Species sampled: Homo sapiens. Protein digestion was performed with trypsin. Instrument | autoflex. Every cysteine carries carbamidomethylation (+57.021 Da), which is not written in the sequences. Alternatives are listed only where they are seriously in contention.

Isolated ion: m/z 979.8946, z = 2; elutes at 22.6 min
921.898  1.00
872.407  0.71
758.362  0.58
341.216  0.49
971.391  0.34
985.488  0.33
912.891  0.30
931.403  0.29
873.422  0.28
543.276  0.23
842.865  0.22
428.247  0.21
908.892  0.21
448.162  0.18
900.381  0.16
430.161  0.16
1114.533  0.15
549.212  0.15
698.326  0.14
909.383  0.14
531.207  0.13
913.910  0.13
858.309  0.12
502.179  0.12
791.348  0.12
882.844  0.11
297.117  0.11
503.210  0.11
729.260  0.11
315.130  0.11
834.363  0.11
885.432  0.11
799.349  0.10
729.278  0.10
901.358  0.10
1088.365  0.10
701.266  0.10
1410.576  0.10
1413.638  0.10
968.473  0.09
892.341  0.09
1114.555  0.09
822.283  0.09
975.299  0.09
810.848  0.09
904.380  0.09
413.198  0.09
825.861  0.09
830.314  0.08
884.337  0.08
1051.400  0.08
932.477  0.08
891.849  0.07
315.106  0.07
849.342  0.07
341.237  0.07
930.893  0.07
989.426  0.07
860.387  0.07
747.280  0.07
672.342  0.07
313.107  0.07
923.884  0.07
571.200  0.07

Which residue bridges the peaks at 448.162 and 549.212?
The two peaks differ by 101.050; this matches threonine (T), residue mass 101.048.

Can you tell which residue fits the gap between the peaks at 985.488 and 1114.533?
The spacing comes out at 129.045. That corresponds to glutamate (E), residue mass 129.043.

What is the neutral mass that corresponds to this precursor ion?
1957.775 Da = 2 × (m/z − 1.00728).

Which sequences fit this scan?
SASSDTS(ph)EELNSQDSPPK (98%)

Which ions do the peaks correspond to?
{"341.216": "y3", "428.247": "y4", "543.276": "y5", "758.362": "y7", "872.407": "y8", "985.488": "y9", "1114.533": "y10", "1410.576": "y12", "448.162": "b5", "549.212": "b6", "968.473": "y9-NH3", "1413.638": "y13-H3PO4", "891.849": "y16-H2O++", "892.341": "y16-NH3++", "315.130": "b4-H2O", "531.207": "b6-H2O", "747.280": "b8-H3PO4", "930.893": "prec-H3PO4++"}

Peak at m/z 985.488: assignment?
The annotation at m/z 985.488 is y9, which stands for the last 9 residues (LNSQDSPPK), charge 1+.

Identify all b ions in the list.
b5 and b6.

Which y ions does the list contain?
y3, y4, y5, y7, y8, y9, y10 and y12.

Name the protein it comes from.
Na(+)/H(+) exchange regulatory cofactor NHE-RF1 (NHERF1, O14745), residues 288 to 305.